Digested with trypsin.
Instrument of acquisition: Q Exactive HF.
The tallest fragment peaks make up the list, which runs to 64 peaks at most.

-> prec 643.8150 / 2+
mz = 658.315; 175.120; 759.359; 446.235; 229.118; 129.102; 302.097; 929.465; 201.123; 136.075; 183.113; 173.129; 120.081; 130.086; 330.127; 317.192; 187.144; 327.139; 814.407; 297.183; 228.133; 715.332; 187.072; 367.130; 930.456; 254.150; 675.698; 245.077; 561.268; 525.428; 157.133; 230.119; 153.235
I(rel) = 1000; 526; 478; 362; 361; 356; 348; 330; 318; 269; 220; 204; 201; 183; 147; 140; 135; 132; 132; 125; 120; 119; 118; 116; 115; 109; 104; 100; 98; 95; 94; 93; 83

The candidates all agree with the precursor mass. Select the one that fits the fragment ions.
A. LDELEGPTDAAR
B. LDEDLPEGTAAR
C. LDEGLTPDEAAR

Option C, LDEGLTPDEAAR. Ion matches (b and y): 4 for A, 4 for B and 8 for C.

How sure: very high, 99%
Ions assigned: 175.120 -> y1 | 187.072 -> internal-EG | 201.123 -> a2 | 229.118 -> b2 | 245.077 -> internal-DE | 302.097 -> internal-DEG | 317.192 -> y3 | 446.235 -> y4 | 561.268 -> y5 | 658.315 -> y6 | 759.359 -> y7 | 929.465 -> y9